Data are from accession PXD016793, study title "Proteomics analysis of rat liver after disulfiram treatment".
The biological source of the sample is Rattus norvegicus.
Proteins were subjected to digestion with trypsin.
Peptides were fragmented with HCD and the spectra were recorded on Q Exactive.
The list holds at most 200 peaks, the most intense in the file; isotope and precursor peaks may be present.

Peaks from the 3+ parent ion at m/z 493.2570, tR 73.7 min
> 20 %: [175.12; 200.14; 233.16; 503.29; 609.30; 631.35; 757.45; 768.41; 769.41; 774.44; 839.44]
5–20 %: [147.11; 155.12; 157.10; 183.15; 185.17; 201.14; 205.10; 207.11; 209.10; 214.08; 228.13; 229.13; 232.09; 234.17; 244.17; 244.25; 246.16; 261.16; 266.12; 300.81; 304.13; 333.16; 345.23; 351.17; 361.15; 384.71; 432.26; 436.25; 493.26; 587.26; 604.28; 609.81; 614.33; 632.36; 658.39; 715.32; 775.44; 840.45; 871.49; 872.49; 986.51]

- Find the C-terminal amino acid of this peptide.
  Arginine, written R.

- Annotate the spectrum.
  175.12 -> y1 +R, 246.16 -> y2 +A, 345.23 -> y3 +V, 432.26 -> y4 +S, 503.29 -> y5 +A, 631.35 -> y6 +Q, 768.41 -> y7 +H, 384.71 -> y7 2+, 839.44 -> y8 +A, 986.51 -> y9 +F, 609.30 -> y12 2+ +GSS, 261.16 -> b2 +LF, 229.13 -> y2-NH3, 614.33 -> y6-NH3, 233.16 -> a2, 493.26 -> precursor 3+, 205.10 -> int FG, 209.10 -> int AH, 214.08 -> int GSS-H2O, 232.09 -> int GSS, 266.12 -> int HQ, 234.17 -> a2 M+1, 609.81 -> y12 2+ M+1, 632.36 -> y6 M+1, 769.41 -> y7 M+1, 840.45 -> y8 M+1

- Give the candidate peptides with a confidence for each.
  LFGSSFAHQASVAR
Reliability: firm, 99%
Not ruled out: none

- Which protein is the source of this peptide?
  Tripeptidyl-peptidase 1 (Tpp1, Q9EQV6), residues 246 to 259.

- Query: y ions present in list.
  y1, y2, y3, y4, y5, y6, y7, y8, y9 and y12.